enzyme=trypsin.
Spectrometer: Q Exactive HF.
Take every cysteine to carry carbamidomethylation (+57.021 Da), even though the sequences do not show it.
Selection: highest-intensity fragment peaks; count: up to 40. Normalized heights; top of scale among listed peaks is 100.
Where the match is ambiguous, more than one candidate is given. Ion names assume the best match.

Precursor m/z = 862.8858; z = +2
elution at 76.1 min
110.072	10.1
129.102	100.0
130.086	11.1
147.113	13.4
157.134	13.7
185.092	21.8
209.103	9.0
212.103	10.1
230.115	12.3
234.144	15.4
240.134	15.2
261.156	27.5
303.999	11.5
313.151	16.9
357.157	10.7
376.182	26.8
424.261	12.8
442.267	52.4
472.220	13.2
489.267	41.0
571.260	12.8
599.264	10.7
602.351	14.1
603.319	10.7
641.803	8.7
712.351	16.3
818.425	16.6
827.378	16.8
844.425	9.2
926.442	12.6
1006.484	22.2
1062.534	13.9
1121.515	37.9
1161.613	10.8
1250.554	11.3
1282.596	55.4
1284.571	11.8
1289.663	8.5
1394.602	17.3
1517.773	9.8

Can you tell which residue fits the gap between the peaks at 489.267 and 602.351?
A residue mass of 113.084, that of leucine or isoleucine (L/I), matches the observed gap of 113.084.

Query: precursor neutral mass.
Evaluating 2 × (m/z − 1.00728) gives 1723.757 Da.

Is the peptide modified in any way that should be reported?
Yes, specifically deamidation on N8.

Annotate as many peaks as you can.
y_1 +K	147.113
y_2 +N	261.156
y_3 +D	376.182
y_4 +L	489.267
y_5 +I	602.351
y_7 +SE	818.425
y_9 +GM	1006.484
y_10 +N[+0.9840]	1121.515
y_11 +E	1250.554
y_13 +GS	1394.602
b_3 +GAT	230.115
y_1-H2O	129.102
y_1-NH3	130.086
b_3-H2O	212.103
b_4-H2O	313.151

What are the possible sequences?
{"GATTGSEN[+0.9840]GMSEILDNK": "99%"}

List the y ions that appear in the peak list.
y1, y2, y3, y4, y5, y7, y9, y10, y11 and y13.

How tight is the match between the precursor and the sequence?
Theoretical m/z = 862.8858, thus error = 0.0 ppm.